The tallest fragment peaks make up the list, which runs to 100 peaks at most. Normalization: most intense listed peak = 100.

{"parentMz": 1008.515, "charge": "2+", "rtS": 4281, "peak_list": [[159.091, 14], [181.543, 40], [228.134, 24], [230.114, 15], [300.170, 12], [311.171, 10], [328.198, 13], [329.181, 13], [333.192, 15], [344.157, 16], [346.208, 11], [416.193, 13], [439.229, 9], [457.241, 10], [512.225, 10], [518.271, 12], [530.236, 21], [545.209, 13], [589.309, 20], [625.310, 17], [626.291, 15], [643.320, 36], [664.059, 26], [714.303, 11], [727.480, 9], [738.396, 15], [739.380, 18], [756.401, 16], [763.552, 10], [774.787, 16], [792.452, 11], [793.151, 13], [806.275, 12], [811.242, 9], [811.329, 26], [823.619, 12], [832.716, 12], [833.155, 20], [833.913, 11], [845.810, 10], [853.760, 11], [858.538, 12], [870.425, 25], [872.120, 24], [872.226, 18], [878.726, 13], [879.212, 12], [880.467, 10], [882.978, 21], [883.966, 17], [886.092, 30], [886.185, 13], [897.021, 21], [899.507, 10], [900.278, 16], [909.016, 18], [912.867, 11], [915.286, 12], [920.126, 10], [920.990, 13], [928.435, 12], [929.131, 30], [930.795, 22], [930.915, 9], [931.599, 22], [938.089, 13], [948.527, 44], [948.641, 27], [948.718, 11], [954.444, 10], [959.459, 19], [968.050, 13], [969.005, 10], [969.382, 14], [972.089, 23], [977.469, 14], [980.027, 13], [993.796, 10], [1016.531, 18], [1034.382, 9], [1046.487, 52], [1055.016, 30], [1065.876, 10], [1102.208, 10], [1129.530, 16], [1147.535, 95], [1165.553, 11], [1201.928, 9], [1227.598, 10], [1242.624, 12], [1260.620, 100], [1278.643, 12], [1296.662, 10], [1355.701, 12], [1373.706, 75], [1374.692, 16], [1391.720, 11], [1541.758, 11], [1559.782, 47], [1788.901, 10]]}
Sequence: no confident match
Precursor neutral mass: 2015.015 Da

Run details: The biological material was derived from Homo sapiens. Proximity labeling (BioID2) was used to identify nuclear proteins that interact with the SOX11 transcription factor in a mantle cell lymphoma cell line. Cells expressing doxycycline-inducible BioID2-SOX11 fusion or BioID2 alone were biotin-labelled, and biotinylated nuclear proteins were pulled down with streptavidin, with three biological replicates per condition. Sample conditions: strain: JVM2; material: nuclear protein extract; genotype: BioID2 only (control); treatment: doxycycline 0.1 ug/mL and biotin 50 uM; time: 24 h; extract: streptavidin pull-down of biotinylated proteins. The proteins had been digested by trypsin. Note that the data were acquired on Orbitrap Fusion Lumos with HCD fragmentation.